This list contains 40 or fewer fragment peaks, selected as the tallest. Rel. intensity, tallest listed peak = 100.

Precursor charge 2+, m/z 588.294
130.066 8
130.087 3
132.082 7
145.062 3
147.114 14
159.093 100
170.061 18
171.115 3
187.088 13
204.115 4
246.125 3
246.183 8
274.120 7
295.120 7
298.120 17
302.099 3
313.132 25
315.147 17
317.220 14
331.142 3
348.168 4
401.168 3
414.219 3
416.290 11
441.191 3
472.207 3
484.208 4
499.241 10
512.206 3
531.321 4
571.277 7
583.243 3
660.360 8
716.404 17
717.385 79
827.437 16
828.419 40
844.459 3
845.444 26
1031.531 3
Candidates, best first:
1. GSWQGEN(+0.98)VAVK, 99%
Molecular formula: C51H78N14O18
Explained intensity: 76%
Bond coverage: 9 of 10
Protein's organism: Homo sapiens
Observed mass: 1174.573 Da
Annotated peaks: 159.093 [immonium W], 717.385 [y(7)], 828.419 [y(8)-NH3], 845.444 [y(8)], 313.132 [b(3)-H2O], 315.147 [int WQ], 827.437 [y(8)-H2O], 317.220 [y(3)], 147.114 [y(1)], 416.290 [y(4)], 246.183 [y(2)], 660.360 [y(6)], 274.120 [int SW], 531.321 [y(5)], 331.142 [b(3)], 441.191 [b(4)-H2O], 130.087 [y(1)-NH3], 401.168 [int GEN(+0.98)V], 246.125 [int SW-CO], 145.062 [b(2)], 1031.531 [y(9)], 171.115 [int VA], 414.219 [y(8)-H2O^2], 302.099 [int GEN(+0.98)]

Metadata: Derived from Homo sapiens. Protein cleavage by trypsin. How were the ions fragmented? By HCD.